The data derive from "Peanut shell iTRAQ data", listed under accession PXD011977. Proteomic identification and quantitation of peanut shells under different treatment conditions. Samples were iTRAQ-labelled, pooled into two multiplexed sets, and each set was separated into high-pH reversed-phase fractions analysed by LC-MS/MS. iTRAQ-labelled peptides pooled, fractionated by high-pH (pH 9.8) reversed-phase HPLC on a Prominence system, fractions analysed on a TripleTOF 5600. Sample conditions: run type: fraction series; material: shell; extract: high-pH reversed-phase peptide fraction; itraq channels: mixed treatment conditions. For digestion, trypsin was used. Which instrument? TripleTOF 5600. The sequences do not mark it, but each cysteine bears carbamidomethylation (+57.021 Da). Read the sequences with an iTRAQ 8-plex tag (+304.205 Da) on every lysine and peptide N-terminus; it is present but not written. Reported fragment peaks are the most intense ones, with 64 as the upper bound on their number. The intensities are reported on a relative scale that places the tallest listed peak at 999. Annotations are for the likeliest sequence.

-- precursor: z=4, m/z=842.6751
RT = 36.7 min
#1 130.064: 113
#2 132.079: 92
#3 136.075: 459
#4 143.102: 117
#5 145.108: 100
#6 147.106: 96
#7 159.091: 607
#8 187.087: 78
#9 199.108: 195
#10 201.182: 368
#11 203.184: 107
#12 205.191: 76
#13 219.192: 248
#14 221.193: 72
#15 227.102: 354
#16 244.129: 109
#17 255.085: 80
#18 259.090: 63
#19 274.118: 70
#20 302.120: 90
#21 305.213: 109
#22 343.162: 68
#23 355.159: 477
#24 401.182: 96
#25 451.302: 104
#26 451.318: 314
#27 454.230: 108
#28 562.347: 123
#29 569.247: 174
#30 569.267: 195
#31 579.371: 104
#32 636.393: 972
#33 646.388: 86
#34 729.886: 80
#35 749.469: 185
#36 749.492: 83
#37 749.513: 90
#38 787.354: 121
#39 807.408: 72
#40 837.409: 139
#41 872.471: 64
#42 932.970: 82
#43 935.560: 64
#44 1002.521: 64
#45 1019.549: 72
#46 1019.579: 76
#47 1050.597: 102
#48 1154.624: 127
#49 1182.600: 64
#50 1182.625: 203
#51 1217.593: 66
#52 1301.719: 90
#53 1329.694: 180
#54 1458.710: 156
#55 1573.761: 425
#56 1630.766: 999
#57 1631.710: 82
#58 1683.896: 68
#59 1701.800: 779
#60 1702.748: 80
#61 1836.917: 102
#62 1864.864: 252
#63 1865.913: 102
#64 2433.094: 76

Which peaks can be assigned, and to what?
{"136.075": "imm. Y", "159.091": "imm. W", "199.108": "internal PE-CO", "227.102": "internal PE", "305.213": "cleaved tag", "355.159": "internal PEQ", "401.182": "internal VDW", "451.318": "y1", "454.230": "internal PEQV", "562.347": "y2-NH3", "579.371": "y2", "636.393": "y3", "646.388": "b3", "749.492": "y4", "872.471": "b5", "935.560": "y5", "1002.521": "b6-NH3", "1019.549": "b6", "1050.597": "y6", "1154.624": "a7", "1182.625": "b7", "1329.694": "b8", "1458.710": "b9", "1573.761": "b10", "1630.766": "b11", "1701.800": "b12", "1864.864": "b13", "2433.094": "b18"}

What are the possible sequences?
GQRPEFYFEDGAYPEQVDWIGQK
Probability: 99%

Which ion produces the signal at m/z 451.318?
The peak at m/z 451.318 comes from y1, that is, the last residue (K), charge 1+.

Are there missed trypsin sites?
Count: 0.